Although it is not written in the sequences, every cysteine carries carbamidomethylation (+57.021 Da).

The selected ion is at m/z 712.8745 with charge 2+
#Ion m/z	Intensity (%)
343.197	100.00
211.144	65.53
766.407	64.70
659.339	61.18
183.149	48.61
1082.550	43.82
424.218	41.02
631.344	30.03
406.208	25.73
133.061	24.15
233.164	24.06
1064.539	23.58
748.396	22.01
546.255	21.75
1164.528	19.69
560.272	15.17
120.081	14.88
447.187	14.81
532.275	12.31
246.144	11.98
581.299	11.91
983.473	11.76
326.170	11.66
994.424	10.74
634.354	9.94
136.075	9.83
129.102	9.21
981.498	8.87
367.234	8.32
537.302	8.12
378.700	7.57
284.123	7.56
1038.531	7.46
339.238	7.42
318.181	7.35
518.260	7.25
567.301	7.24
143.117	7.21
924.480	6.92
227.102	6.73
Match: LPEGYVPPAGTPLN (prob. 0.99)
Mods: none
Calculated monoisotopic mass: 1423.7347 Da
Cleavages seen: 8 of 13
Measured neutral mass: 1423.734 Da
Residues the ladder does not order: L1-P2, E3-Y5, P7-A9
Ions assigned:
343.197,y(3)
211.144,b(2)
766.407,y(8)
659.339,b(6)
183.149,a(2)
1082.550,b(11)
424.218,PPAGT internal
631.344,a(6)
133.061,y(1)
1064.539,b(11)-18
748.396,y(8)-18
546.255,PEGYV internal
560.272,b(5)
447.187,PEGY internal
532.275,a(5)
246.144,y(2)
326.170,y(3)-17
136.075,Imm-Y
981.498,b(10)
537.302,PAGTPL internal
284.123,PEG internal
924.480,b(9)
227.102,PE internal

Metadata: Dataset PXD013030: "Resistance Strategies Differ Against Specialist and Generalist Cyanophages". Experimental condition: organism: Synechococcus; treatment: cyanophage infection. The protein sample was treated with trypsin for digestion. Fragmentation was carried out by HCD, with Q Exactive as the instrument.